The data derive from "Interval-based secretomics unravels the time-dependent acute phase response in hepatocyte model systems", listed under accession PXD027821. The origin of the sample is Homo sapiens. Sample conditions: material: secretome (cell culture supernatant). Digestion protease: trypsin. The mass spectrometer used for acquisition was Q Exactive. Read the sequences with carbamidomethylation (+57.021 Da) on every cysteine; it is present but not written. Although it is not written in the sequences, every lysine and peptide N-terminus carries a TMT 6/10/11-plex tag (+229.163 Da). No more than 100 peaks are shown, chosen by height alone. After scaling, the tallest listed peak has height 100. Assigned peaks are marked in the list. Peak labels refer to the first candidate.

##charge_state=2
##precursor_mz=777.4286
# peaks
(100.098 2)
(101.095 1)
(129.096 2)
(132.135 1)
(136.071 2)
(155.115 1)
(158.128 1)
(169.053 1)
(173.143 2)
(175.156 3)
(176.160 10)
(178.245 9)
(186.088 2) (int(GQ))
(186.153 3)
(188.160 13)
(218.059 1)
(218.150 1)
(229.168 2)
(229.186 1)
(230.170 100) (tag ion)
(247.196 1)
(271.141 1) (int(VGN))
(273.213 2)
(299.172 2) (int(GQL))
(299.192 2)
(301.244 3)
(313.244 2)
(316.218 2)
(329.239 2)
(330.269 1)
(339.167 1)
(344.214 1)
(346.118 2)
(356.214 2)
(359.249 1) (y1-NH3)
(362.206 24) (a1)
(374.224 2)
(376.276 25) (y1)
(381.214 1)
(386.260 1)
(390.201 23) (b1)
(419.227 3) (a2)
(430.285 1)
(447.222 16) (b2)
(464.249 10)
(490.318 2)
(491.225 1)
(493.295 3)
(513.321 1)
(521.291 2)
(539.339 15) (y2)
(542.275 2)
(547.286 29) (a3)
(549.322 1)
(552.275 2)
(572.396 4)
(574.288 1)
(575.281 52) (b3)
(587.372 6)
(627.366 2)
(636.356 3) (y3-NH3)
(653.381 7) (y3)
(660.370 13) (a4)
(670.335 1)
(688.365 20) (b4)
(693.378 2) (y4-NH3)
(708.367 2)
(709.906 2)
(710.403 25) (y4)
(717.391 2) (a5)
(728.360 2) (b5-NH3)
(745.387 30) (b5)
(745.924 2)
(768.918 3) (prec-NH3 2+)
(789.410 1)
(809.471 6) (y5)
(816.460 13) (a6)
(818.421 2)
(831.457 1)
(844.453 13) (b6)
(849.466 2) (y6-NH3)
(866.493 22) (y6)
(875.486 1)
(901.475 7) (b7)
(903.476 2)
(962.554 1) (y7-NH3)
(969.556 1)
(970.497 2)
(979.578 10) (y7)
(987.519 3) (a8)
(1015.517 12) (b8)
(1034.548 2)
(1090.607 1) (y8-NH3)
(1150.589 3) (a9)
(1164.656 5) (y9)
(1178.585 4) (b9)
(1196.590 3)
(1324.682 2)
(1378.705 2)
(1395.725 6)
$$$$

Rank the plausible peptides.
CGQLGVGNYK (near certain, 99%)

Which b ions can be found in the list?
b1, b2, b3, b4, b5, b6, b7, b8 and b9.